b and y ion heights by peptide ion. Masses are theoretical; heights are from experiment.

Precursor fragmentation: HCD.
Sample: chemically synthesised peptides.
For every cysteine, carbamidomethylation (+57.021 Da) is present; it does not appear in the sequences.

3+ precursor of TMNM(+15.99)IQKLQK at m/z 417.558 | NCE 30
<peaks>
[509.789,1.00] "y8^2"
[757.493,0.61] "y6"
[147.113,0.55] "y1"
[575.310,0.52] "y9^2"
[644.409,0.44] "y5"
[516.350,0.34] "y4"
[388.255,0.34] "y3"
[452.768,0.27] "y7^2"
[275.171,0.24] "y2"
[233.095,0.18] "b2"
[347.138,0.10] "b3"
[494.174,0.10] "b4"
[904.528,0.08] "y7"
[379.250,0.07] "y6^2"
[552.781,0.04] "b9^2"
</peaks>

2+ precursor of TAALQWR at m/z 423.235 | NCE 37
<peaks>
[673.378,1.00] "y5"
[173.092,0.69] "b2"
[602.341,0.41] "y4"
[489.257,0.38] "y3"
[175.119,0.35] "y1"
[361.198,0.22] "y2"
[744.415,0.20] "y6"
[244.129,0.16] "b3"
[301.674,0.01] "y4^2"
</peaks>

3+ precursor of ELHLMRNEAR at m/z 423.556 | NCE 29
<peaks>
[445.237,1.00] "y7^2"
[513.767,0.77] "y8^2"
[388.695,0.48] "y6^2"
[246.156,0.25] "y2"
[175.119,0.14] "y1"
[380.193,0.07] "b3"
[489.242,0.07] "y4"
[570.309,0.07] "y9^2"
[323.175,0.06] "y5^2"
[375.199,0.03] "y3"
[547.774,0.01] "b9^2"
[243.134,0.01] "b2"
</peaks>

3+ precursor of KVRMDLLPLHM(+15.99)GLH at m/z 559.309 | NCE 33
<peaks>
[156.077,1.00] "y1"
[410.710,0.34] "y7^2"
[743.423,0.29] "b6"
[630.339,0.25] "b5"
[372.215,0.25] "b6^2"
[856.507,0.25] "b7"
[315.673,0.22] "b5^2"
[428.757,0.20] "b7^2"
[820.413,0.16] "y7"
[610.277,0.15] "y5"
[305.642,0.14] "y5^2"
[473.218,0.12] "y4"
[477.284,0.10] "b8^2"
[326.182,0.09] "y3"
[602.355,0.07] "b10^2"
[269.161,0.05] "y2"
[1066.644,0.05] "b9"
[362.184,0.04] "y6^2"
[723.361,0.04] "y6"
[467.252,0.04] "y8^2"
[704.384,0.03] "b12^2"
[228.171,0.02] "b2"
[533.826,0.02] "b9^2"
[515.312,0.01] "b4"
[760.926,0.01] "b13^2"
[774.413,0.01] "y13^2"
[675.873,0.01] "b11^2"
[953.560,0.01] "b8"
</peaks>

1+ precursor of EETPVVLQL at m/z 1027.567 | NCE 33
<peaks>
[556.261,1.00] "b5"
[655.330,0.99] "b6"
[360.140,0.86] "b3"
[260.160,0.61] "y2"
[259.092,0.52] "b2"
[668.434,0.50] "y6"
[768.414,0.29] "b7"
[373.245,0.27] "y3"
[457.193,0.16] "b4"
[472.313,0.10] "y4"
[896.472,0.06] "b8"
</peaks>

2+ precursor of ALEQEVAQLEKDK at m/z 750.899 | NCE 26
<peaks>
[658.838,1.00] "y11^2"
[831.457,0.75] "y7"
[930.525,0.51] "y8"
[1059.568,0.51] "y9"
[594.317,0.33] "y10^2"
[185.128,0.33] "b2"
[1187.627,0.30] "y10"
[571.272,0.28] "b5"
[715.380,0.28] "y12^2"
[390.235,0.26] "y3"
[262.140,0.23] "y2"
[760.420,0.23] "y6"
[670.341,0.21] "b6"
[1316.669,0.18] "y11"
[632.361,0.18] "y5"
[519.277,0.18] "y4"
[314.171,0.15] "b3"
[442.230,0.15] "b4"
[741.378,0.13] "b7"
[147.113,0.11] "y1"
[1354.685,0.09] "b12"
[869.436,0.09] "b8"
[982.520,0.08] "b9"
[1111.563,0.07] "b10"
[677.846,0.02] "b12^2"
[530.288,0.01] "y9^2"
</peaks>

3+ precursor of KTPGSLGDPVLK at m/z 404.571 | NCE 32
<peaks>
[456.318,1.00] "y4"
[628.366,0.59] "y6"
[260.197,0.47] "y2"
[471.256,0.28] "b5"
[147.113,0.26] "y1"
[228.663,0.21] "y4^2"
[359.265,0.10] "y3"
[230.150,0.08] "b2"
[571.345,0.08] "y5"
[384.224,0.06] "b4"
[327.203,0.05] "b3"
[443.256,0.05] "y9^2"
[741.451,0.04] "y7"
[756.389,0.03] "b8"
[641.362,0.02] "b7"
</peaks>

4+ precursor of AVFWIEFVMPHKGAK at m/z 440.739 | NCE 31
<peaks>
[637.378,1.00] "y6"
[768.419,0.34] "y7"
[319.193,0.32] "y6^2"
[318.181,0.29] "b3"
[507.781,0.24] "y9^2"
[384.713,0.24] "y7^2"
[171.113,0.23] "b2"
[504.261,0.19] "b4"
[540.325,0.17] "y5"
[403.266,0.17] "y4"
[867.487,0.12] "y8"
[572.303,0.12] "y10^2"
[275.171,0.10] "y3"
[434.247,0.10] "y8^2"
[270.666,0.09] "y5^2"
[1014.555,0.08] "y9"
[628.845,0.07] "y11^2"
[147.113,0.07] "y1"
[617.345,0.05] "b5"
[1143.598,0.05] "y10"
[746.387,0.03] "b6"
[721.884,0.02] "y12^2"
[218.150,0.02] "y2"
</peaks>

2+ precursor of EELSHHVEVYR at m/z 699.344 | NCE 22
<peaks>
[802.421,1.00] "y6"
[570.301,0.95] "y9^2"
[470.243,0.68] "y7^2"
[634.823,0.54] "y10^2"
[437.251,0.43] "y3"
[939.480,0.38] "y7"
[665.362,0.37] "y5"
[175.119,0.33] "y1"
[596.267,0.30] "b5"
[566.293,0.29] "y4"
[832.395,0.26] "b7"
[513.759,0.25] "y8^2"
[961.437,0.25] "b8"
[733.326,0.24] "b6"
</peaks>